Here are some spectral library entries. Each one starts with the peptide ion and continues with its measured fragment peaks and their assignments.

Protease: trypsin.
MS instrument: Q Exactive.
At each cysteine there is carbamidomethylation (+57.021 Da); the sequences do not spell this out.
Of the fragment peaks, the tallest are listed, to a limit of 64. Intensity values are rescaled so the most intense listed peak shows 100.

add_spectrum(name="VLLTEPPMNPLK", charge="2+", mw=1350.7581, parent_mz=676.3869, mz=np.array([101.07, 102.06, 110.07, 116.02, 120.08, 129.10, 130.09, 133.04, 136.08, 147.11, 159.09, 169.13, 173.13, 175.12, 185.16, 187.14, 197.13, 199.18, 201.12, 207.11, 209.10, 213.09, 213.16, 215.14, 231.10, 235.11, 281.22, 304.34, 307.14, 310.21, 312.15, 318.14, 326.17, 326.24, 330.17, 336.16, 344.18, 357.25, 378.18, 405.23, 417.18, 429.18, 440.20, 447.19, 471.29, 474.25, 493.21, 531.29, 565.25, 588.31, 640.28, 668.34, 699.39, 701.39, 778.43, 796.44, 883.38, 887.47, 907.47, 925.48, 1016.52, 1026.53, 1117.56, 1139.61]), RelativeIntensity=np.array([3, 10, 13, 3, 63, 15, 7, 13, 7, 18, 22, 7, 4, 8, 58, 12, 16, 7, 7, 35, 14, 6, 82, 13, 16, 15, 3, 5, 11, 3, 3, 11, 12, 4, 7, 7, 3, 11, 7, 7, 3, 3, 15, 9, 7, 3, 8, 10, 3, 49, 7, 7, 13, 29, 6, 100, 3, 19, 3, 9, 3, 18, 8, 10]), ann=["", "imm(E)", "", "", "", "y1-H2O", "y1-NH3", "", "", "y1", "", "", "", "", "a2", "", "", "", "", "", "", "", "b2", "", "", "", "", "", "", "", "", "", "internal-LTE-H2O", "b3", "", "", "internal-LTE", "y3", "", "", "", "", "internal-PPMN", "", "y4", "", "", "", "", "", "", "", "y6", "", "", "y7", "", "", "y8-H2O", "y8", "", "y9", "", "y10"])
Confidence: 99%